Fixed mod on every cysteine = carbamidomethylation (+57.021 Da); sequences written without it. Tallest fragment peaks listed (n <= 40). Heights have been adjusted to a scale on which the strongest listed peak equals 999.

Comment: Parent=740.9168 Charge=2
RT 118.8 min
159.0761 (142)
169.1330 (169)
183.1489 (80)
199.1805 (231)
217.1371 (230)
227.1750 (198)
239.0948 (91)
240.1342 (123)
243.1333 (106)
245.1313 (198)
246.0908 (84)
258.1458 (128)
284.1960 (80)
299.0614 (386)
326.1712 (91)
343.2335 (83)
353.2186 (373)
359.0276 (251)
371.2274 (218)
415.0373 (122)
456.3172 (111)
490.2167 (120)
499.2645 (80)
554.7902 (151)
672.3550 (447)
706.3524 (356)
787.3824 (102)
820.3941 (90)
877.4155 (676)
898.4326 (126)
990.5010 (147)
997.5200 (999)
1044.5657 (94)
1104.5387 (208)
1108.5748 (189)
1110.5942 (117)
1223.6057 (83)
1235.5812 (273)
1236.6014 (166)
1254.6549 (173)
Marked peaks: y6 (672.3550) | y7 +D (787.3824) | y9 +PI (997.5200) | y9++ (499.2645) | y10 +I (1110.5942) | y12 +GS (1254.6549) | b2 +IL (227.1750) | b3 +G (284.1960) | b4 +S (371.2274) | y2-H2O (258.1458) | b4-H2O (353.2186) | a2 (199.1805) | a4 (343.2335) | int PID (326.1712)
Candidate peptides:
1. ILGSIPIDPEVAEK [probable]
Modifications: none | Backbone bonds with an ion: 6 of 13 | From protein: Iron-sulfur cluster carrier protein (mrp, O66946) | Taxon: Aquifex aeolicus | Precursor neutral mass: 1479.819 Da | Residues the ladder does not order: P6-I7, P9-K14
Apparently also in the isolation window: IMMNIGNPESAFR (2+, m/z 740.36): b2 (245.1313) | b4 (490.2167) | y6 (706.3524) | y7 (820.3941) | y8 (877.4155) | y9 (990.5010) | y10 (1104.5387) | y11 (1235.5812)

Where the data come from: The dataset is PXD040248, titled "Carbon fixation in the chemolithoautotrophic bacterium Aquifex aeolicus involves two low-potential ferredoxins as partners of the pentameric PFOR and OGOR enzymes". The sample was prepared from Aquifex aeolicus. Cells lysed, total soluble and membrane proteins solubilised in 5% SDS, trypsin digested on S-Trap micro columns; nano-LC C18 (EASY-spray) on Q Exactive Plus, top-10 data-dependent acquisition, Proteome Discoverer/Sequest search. Conditions of this sample: strain: VF5; material: cells; medium: SME mineral medium with thiosulfate under H2/CO2; time: late exponential phase; extract: total protein extract (5% SDS), S-Trap digestion. Proteins were subjected to digestion with trypsin. Precursors were fragmented using HCD.